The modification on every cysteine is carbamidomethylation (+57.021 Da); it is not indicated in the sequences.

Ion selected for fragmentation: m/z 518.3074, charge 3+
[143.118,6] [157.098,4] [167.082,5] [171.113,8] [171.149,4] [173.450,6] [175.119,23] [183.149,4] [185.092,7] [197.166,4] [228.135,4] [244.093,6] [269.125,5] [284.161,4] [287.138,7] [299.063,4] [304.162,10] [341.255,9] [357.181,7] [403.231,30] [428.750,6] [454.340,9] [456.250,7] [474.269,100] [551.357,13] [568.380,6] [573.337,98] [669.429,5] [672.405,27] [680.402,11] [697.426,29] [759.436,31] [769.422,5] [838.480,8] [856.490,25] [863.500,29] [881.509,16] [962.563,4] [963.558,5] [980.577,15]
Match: KIVLNEPSVVAVER
ID confidence: firm, 99%
Mods: none; Chemical formula: C69H121N19O21; Theoretical neutral mass: 1551.8984 Da; Precursor mass error: +1.2 ppm; Bonds covered: 11 of 13; Organism: Fusobacterium nucleatum; Precursor neutral mass: 1551.900 Da
Marked peaks:
[143.118,6] [internal VA-CO] [157.098,4] [internal PS-CO] [167.082,5] [internal PS-H2O] [171.113,8] [internal VA] [171.149,4] [n/a] [173.450,6] [n/a] [175.119,23] [y1] [183.149,4] [n/a] [185.092,7] [internal PS] [197.166,4] [n/a] [228.135,4] [internal LN] [244.093,6] [internal NE] [269.125,5] [n/a] [284.161,4] [internal PSV] [287.138,7] [y2-NH3] [299.063,4] [n/a] [304.162,10] [y2] [341.255,9] [b3] [357.181,7] [n/a] [403.231,30] [y3] [428.750,6] [y8^2+] [454.340,9] [b4] [456.250,7] [internal VLNE] [474.269,100] [y4] [551.357,13] [b5-NH3] [568.380,6] [b5] [573.337,98] [y5] [669.429,5] [a6] [672.405,27] [y6] [680.402,11] [b6-NH3] [697.426,29] [b6] [759.436,31] [y7] [769.422,5] [n/a] [838.480,8] [y8-H2O] [856.490,25] [y8] [863.500,29] [b8-H2O] [881.509,16] [b8] [962.563,4] [b9-H2O] [963.558,5] [b9-NH3] [980.577,15] [b9]

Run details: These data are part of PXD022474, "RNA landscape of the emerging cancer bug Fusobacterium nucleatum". This one is from Fusobacterium nucleatum subsp. nucleatum ATCC 23726. Recorded for this sample: strain: ATCC 23726. Proteins were proteolysed with trypsin. Acquisition details: instrument Orbitrap Fusion, fragmentation HCD.